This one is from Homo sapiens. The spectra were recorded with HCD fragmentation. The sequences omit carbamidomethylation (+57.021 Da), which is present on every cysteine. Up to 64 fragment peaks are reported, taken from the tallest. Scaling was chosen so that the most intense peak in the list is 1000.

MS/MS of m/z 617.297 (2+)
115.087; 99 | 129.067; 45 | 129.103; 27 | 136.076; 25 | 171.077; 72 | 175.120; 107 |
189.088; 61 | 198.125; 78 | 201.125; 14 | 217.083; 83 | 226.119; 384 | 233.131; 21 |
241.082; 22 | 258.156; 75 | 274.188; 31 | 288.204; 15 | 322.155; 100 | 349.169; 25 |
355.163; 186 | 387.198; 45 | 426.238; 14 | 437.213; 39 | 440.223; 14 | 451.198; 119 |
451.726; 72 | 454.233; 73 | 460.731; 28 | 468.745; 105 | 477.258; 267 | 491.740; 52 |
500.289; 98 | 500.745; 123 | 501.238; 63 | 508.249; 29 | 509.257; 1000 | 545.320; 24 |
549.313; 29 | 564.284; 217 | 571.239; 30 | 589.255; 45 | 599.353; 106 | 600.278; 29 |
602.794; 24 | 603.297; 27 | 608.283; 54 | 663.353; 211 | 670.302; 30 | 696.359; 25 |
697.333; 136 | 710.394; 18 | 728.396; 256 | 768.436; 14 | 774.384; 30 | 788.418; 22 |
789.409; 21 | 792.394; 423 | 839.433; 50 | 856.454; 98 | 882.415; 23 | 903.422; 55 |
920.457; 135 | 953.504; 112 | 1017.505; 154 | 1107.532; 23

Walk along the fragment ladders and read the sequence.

For the precursor at m/z 617.297 in charge state 2+, the neutral mass is 1232.579 Da.

y ions in order from the C-terminus, measured from water plus a proton (19.018):
y1 175.120: +156.102 = R
y2 322.155: +147.035 = M(+15.99)
y3 451.198: +129.043 = E
y4 564.284: +113.086 = L/I
y5 663.353: +99.069 = V
y6 792.394: +129.041 = E
y7 920.457: +128.063 = Q
y8 1017.505: +97.048 = P
Last y ion to MH+: 216.08 = a mass that would fit D + T, or E + S

b series, N-terminal residue first, counted from a proton (1.007):
b2 217.083: +216.076 = a mass that would fit D + T, or E + S
b? 571.239: +354.156 = a gap, not read here
b? 670.302: +99.063 = V

These steps get as far as <gap 216.076>PQEVLEM[+15.9949]R, leaving the gaps open. Any L could be I.

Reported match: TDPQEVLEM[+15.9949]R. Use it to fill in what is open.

TD weighs 216.075, for the gap of 216.076.
Calculated mass 1232.571 Da; observed 1232.579 Da.

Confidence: 0.99
Peak labels:
175.120	y1
189.088	a2
198.125	internal PQ-CO
217.083	b2
226.119	internal PQ
258.156	y2-CH4SO
322.155	y2
355.163	internal PQE
387.198	y3-CH4SO
451.198	y3
451.726	y7-H2O^2+
454.233	internal PQEV
460.731	y7^2+
477.258	y8-CH4SO^2+
500.289	y4-CH4SO
500.745	y8-NH3^2+
509.257	y8^2+
564.284	y4
571.239	b5
599.353	y5-CH4SO
608.283	precursor-H2O^2+
663.353	y5
670.302	b6
696.359	internal PQEVLE
728.396	y6-CH4SO
774.384	y6-H2O
792.394	y6
856.454	y7-CH4SO
903.422	y7-NH3
920.457	y7
953.504	y8-CH4SO
1017.505	y8